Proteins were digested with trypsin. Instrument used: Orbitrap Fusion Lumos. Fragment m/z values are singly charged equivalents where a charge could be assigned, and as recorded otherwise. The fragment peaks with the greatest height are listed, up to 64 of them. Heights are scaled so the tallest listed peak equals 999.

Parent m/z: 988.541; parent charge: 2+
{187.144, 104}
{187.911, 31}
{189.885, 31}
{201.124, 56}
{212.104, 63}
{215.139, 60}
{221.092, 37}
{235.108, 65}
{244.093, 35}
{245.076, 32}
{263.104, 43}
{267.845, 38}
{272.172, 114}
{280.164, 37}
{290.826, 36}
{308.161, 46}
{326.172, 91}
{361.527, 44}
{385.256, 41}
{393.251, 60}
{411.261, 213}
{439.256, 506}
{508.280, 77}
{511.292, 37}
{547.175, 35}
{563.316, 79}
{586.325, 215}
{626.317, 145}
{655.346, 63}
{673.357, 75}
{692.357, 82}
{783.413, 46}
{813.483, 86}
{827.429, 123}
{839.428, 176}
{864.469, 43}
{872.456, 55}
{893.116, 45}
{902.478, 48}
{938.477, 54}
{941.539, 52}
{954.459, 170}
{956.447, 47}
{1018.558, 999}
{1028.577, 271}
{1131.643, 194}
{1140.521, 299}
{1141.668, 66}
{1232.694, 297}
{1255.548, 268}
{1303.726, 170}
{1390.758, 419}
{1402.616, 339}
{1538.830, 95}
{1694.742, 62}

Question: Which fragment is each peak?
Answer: 393.25 (y3); 508.28 (y4); 1018.56 (y9); 1131.64 (y10); 1232.69 (y11); 1303.73 (y12); 1390.76 (y13); 326.17 (b3); 439.26 (b4); 586.33 (b5); 673.36 (b6); 308.16 (b3-H2O); 655.35 (b6-H2O); 827.43 (b8-H2O); 411.26 (a4); 187.14 (TL-CO internal); 201.12 (SL internal); 212.10 (PN internal); 215.14 (TL internal); 235.11 (FS internal); 263.10 (DF internal); 511.29 (PNSLV internal); 626.32 (PNSLVD internal)

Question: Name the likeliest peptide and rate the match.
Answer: (-17.03)-QTLLFSATLPNSLVDFVK (0.99)

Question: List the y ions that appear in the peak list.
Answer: y3, y4, y9, y10, y11, y12 and y13.

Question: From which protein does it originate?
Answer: ATP-dependent RNA helicase DBP10 (DBP10, Q12389), residues 314 to 331.